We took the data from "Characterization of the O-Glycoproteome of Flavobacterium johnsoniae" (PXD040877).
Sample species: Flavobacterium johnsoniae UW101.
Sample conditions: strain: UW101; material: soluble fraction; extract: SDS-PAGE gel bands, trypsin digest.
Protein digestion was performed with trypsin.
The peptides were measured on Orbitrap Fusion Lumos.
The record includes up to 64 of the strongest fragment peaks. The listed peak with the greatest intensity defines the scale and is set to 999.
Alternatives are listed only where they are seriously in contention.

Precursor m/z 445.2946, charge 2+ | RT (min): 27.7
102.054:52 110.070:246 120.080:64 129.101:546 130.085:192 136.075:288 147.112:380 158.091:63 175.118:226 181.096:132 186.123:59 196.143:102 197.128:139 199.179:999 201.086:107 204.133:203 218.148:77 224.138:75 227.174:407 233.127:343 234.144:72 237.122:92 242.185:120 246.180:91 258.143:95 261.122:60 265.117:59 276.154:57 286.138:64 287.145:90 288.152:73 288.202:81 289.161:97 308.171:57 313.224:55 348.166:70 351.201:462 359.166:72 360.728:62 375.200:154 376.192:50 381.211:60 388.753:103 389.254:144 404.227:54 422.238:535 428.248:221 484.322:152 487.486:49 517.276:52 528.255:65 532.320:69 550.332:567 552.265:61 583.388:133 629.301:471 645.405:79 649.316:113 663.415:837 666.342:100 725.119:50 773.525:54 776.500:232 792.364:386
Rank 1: LLIKAFGK (confidence 99%)
Mods: none; Calculated monoisotopic mass: 888.5797 Da; Error: -5.6 ppm; Bond coverage: 7 of 7; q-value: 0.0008; Protein match: Aconitate hydratase A (Fjoh_1952, A5FII8); Protein's organism: Flavobacterium johnsoniae; Measured neutral mass: 888.575 Da
Assigned peaks:
ion	m/z
immonium F	120.080
y1-H2O	129.101
y1-NH3	130.085
y1	147.112
y2-H2O	186.123
a2	199.179
y2	204.133
b2	227.174
internal-IK	242.185
internal-IKA	313.224
y3	351.201
y7++	388.753
y4-H2O	404.227
y4	422.238
y5	550.332
y6	663.415
y7	776.500